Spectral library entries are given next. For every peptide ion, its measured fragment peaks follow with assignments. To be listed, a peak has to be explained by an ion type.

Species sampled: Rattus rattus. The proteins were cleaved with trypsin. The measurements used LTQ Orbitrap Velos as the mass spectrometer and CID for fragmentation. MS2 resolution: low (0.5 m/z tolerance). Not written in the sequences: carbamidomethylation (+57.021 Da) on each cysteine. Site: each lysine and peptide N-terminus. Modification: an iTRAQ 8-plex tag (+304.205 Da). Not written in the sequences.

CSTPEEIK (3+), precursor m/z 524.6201
<pre>
282.94,0.07 (y_2^2)
440.35,0.08 (b_5^2)
451.38,1.00 (y_1)
452.32,0.32 (y_1 iso1)
460.46,0.62 (y_5^2)
465.16,0.16 (b_1)
547.45,0.07 (y_2-17)
561.57,0.37 (b_7^2)
564.38,0.24 (y_2)
565.34,0.10 (y_2 iso1)
653.36,0.51 (b_3)
654.36,0.16 (b_3 iso1)
693.58,0.10 (y_3)
879.46,0.09 (b_5)
1008.42,0.17 (b_6)
1009.48,0.12 (b_6 iso1)
</pre>
P(correct): 0.99

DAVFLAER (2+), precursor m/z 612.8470
<pre>
175.13,0.04 (y_1)
357.18,0.06 (y_3-18)
358.25,0.09 (y_3-17)
375.32,0.04 (y_3)
420.33,0.87 (b_1)
421.41,0.09 (b_1 iso1)
471.30,0.03 (y_4-17)
488.33,0.06 (y_4)
491.33,0.26 (b_2)
492.39,0.03 (b_2 iso1)
562.35,0.10 (a_3)
590.40,0.05 (b_3)
618.39,0.03 (y_5-17)
635.44,0.23 (y_5)
636.41,0.05 (y_5 iso1)
709.50,0.03 (a_4)
734.47,0.16 (y_6)
735.56,0.07 (y_6 iso1)
737.44,0.25 (b_4)
738.55,0.07 (b_4 iso1)
805.55,1.00 (y_7)
806.56,0.34 (y_7 iso1)
850.60,0.15 (b_5)
851.58,0.04 (b_5 iso1)
903.62,0.05 (b_6-18)
1050.67,0.13 (b_7)
1051.64,0.07 (b_7 iso1)
</pre>
P(correct): 0.99

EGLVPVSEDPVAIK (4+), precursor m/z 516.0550
<pre>
318.34,0.12 (y_3^2)
451.32,0.44 (y_1)
452.30,0.13 (y_1 iso1)
564.38,0.16 (y_2)
604.38,0.42 (b_3)
605.36,0.11 (b_3 iso1)
635.43,0.21 (y_3)
679.90,0.99 (y_10^2)
703.42,1.00 (b_4)
704.46,0.23 (b_4 iso1)
</pre>
P(correct): 0.99

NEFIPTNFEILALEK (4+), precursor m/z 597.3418
<pre>
348.35,0.09 (b_3^2)
404.66,0.12 (b_4^2)
451.35,0.16 (y_1)
452.39,0.03 (y_1 iso1)
548.30,0.17 (b_2)
549.30,0.04 (b_2 iso1)
562.35,0.06 (y_2-18)
563.33,0.01 (y_2-18 iso1)
693.55,0.04 (y_3)
695.43,0.35 (b_3)
696.43,0.11 (b_3 iso1)
781.19,0.04 (y_11-18^2)
790.24,1.00 (y_11^2)
808.51,0.17 (b_4)
809.50,0.07 (b_4 iso1)
846.75,0.07 (y_12^2)
</pre>
P(correct): 0.99

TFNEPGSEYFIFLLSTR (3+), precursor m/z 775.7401
<pre>
276.31,0.12 (y_2)
363.22,0.39 (y_3)
364.28,0.04 (y_3 iso1)
476.28,0.28 (y_4)
477.34,0.07 (y_4 iso1)
553.42,0.04 (b_2)
574.88,0.09 (b_8-18^2)
580.41,0.04 (y_9^2)
583.76,0.06 (b_8^2)
589.45,0.15 (y_5)
665.60,0.24 (b_9^2)
679.51,0.04 (y_11-18^2)
730.06,0.04 (b_10-18^2)
736.48,0.29 (y_6)
737.57,0.18 (y_6 iso1)
739.02,0.33 (b_10^2)
786.39,0.05 (b_11-18^2)
795.68,0.55 (b_11^2)
796.42,0.49 (b_4)
797.61,0.13 (b_4 iso1)
849.66,0.19 (y_7)
850.61,0.05 (y_7 iso1)
869.36,1.00 (b_12^2)
925.83,0.96 (b_13^2)
982.40,0.98 (b_14^2)
996.72,0.10 (y_8)
997.68,0.04 (y_8 iso1)
1037.56,0.05 (b_7)
1166.55,0.13 (b_8)
1167.65,0.10 (b_8 iso1)
1329.58,0.14 (b_9)
1330.73,0.08 (b_9 iso1)
1476.67,0.18 (b_10)
1477.75,0.10 (b_10 iso1)
1589.77,0.05 (b_11)
1590.81,0.04 (b_11 iso1)
</pre>
P(correct): 0.99